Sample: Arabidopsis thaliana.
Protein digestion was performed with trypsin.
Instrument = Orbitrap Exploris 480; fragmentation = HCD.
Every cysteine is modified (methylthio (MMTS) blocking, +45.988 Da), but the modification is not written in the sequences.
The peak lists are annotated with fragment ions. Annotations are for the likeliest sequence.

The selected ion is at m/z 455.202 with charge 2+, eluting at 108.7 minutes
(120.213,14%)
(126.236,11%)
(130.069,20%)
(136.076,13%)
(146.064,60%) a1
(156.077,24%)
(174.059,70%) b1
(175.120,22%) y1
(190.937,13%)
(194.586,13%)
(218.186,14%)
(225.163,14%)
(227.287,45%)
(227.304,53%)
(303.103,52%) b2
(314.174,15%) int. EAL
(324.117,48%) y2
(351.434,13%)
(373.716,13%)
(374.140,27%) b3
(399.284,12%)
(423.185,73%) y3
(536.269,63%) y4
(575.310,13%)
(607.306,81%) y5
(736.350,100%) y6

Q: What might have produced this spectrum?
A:
1. (ac)-MEALVCR - firm, 99%

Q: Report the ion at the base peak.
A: Ion y6 is the peak at m/z 736.350: the last 6 residues (EALVCR), charge 1+.

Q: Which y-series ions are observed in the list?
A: y1, y2, y3, y4, y5 and y6.

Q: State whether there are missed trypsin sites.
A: No site was missed.

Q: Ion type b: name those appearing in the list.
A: b1, b2 and b3.